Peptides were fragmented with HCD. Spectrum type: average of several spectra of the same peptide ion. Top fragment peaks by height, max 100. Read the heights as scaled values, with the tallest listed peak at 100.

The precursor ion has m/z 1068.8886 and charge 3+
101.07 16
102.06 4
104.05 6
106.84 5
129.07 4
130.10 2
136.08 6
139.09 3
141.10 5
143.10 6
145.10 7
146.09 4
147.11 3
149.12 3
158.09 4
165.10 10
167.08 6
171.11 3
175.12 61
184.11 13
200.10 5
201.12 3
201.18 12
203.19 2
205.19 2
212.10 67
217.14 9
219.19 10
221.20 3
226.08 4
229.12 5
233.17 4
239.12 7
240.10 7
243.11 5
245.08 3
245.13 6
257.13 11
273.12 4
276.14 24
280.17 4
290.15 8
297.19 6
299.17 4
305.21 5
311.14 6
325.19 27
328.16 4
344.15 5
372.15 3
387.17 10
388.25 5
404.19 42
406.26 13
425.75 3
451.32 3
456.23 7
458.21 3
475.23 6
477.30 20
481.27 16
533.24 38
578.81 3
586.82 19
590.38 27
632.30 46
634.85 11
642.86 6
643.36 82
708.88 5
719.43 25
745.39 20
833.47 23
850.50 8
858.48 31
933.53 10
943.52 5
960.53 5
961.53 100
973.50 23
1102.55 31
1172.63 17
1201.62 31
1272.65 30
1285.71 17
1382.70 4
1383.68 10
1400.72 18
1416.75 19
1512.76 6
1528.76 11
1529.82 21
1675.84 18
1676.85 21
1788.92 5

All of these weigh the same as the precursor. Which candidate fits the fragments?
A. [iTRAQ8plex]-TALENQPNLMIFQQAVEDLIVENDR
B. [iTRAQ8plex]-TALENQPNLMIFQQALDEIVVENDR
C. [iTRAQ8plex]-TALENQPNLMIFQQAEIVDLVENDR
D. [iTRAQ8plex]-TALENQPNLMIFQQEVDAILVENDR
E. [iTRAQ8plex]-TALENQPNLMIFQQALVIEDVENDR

The peptide is [iTRAQ8plex]-TALENQPNLMIFQQAVEDLIVENDR (A).

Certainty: confident, 99%
What each peak is: imm. Q at 101.07, imm. E at 102.06, imm. M at 104.05, y1-NH3 at 158.09, int(AV) at 171.11, y1 at 175.12, int(PN-CO) at 184.11, int(QA) at 200.10, int(VE-CO) at 201.12, int(PN) at 212.10, int(LM-CO) at 217.14, int(VE) at 229.12, int(NQ) at 243.11, int(ED) at 245.08, int(LM) at 245.13, int(QQ) at 257.13, y2-NH3 at 273.12, int(FQ) at 276.14, y2 at 290.15, int(QAV) at 299.17, whole tag at 305.21, int(PNL) at 325.19, int(QQA) at 328.16, int(VED) at 344.15, int(ENQ) at 372.15, y3-NH3 at 387.17, y3 at 404.19, b1 at 406.26, int(PNLM) at 456.23, int(FQQA) at 475.23, b2 at 477.30, y4 at 533.24, b3 at 590.38, y5 at 632.30, b4 at 719.43, y6 at 745.39, b5 at 833.47, y7 at 858.48, a6 at 933.53, b6-H2O at 943.52, b6 at 961.53, y8 at 973.50, y9 at 1102.55, b8 at 1172.63, y10 at 1201.62, y11 at 1272.65, b9 at 1285.71, y12-H2O at 1382.70, y12-NH3 at 1383.68, y12 at 1400.72, b10 at 1416.75, y13 at 1528.76, b11 at 1529.82, y14 at 1675.84, y14 13C at 1676.85, y15 at 1788.92